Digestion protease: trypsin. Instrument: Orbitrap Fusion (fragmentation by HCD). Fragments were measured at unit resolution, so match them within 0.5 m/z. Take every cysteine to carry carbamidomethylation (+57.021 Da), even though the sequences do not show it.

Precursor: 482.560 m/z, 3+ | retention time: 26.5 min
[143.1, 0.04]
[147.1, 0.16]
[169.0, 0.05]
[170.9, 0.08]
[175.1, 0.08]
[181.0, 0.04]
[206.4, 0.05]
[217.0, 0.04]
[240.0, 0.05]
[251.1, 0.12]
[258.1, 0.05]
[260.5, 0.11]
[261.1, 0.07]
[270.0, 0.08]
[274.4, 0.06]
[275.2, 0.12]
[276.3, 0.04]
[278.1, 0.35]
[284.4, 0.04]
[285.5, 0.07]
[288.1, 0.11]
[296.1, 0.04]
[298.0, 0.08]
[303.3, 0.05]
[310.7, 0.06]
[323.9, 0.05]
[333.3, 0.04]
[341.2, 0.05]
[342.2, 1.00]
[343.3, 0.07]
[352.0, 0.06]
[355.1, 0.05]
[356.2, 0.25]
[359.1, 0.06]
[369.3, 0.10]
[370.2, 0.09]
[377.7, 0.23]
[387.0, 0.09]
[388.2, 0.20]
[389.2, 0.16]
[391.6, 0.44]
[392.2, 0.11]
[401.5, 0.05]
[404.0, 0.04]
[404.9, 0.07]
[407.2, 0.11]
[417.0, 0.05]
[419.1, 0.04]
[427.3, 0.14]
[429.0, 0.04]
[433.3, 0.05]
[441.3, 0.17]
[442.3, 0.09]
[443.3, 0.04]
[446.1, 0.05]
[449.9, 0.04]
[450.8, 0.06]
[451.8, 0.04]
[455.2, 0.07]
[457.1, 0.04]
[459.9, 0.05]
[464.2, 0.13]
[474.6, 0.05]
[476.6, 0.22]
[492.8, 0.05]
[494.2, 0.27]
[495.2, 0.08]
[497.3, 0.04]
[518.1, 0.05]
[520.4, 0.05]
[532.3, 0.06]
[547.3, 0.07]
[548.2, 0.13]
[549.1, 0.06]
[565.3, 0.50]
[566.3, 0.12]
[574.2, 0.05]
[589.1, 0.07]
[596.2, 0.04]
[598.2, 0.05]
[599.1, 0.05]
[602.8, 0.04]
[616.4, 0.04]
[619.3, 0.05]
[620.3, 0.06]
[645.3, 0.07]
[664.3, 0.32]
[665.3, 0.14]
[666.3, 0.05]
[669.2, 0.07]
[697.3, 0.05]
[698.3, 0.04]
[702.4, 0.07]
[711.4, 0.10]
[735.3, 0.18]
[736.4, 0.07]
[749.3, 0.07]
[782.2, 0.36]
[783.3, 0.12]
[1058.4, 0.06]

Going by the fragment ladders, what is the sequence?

The precursor appears at m/z 482.560 with charge 3+; its neutral mass is 1444.658 Da.

Reading the y ions from the C-terminus, with water plus a proton (19.018) as the start:
y1 147.1: +128.1 = K/Q
y2 278.1: +131.0 = M
y3 407.2: +129.1 = E
y4 494.2: +87.0 = S
y5 565.3: +71.1 = A
y6 664.3: +99.0 = V
y7 735.3: +71.0 = A
y9 1058.4: +323.1 = a gap consistent with C(+57.02) + Y, or H + W
The gap from the last y ion to the whole peptide (MH+) is 387.3, which corresponds to residues left unassigned

b ions read from the N-terminal end; the starting point is a proton (1.007):
b2 251.1: +250.1 = a gap consistent with H + L/I, or S + Y
b3 388.2: +137.1 = H
b4 548.2: +160.0 = C(+57.02)
b5 711.4: +163.2 = Y
b6 782.2: +70.8 = A

Partial sequence: [gap 250.1]HCYAVASEM(K/Q).

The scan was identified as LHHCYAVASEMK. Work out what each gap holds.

Gap 250.1 -> LH (250.143)
Its calculated mass is 1444.659 Da, and the precursor gives 1444.658.

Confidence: almost certain
Peak labels: 147.1 [y1] | 278.1 [y2] | 407.2 [y3] | 494.2 [y4] | 565.3 [y5] | 664.3 [y6] | 735.3 [y7] | 1058.4 [y9] | 251.1 [b2] | 388.2 [b3] | 548.2 [b4] | 711.4 [b5] | 356.2 [b5++] | 782.2 [b6] | 391.6 [b6++] | 441.3 [b7++] | 261.1 [y2-NH3] | 547.3 [y5-H2O] | 495.2 [y4 isotope] | 549.1 [b4 isotope] | 566.3 [y5 isotope] | 665.3 [y6 isotope] | 736.4 [y7 isotope] | 783.3 [b6 isotope]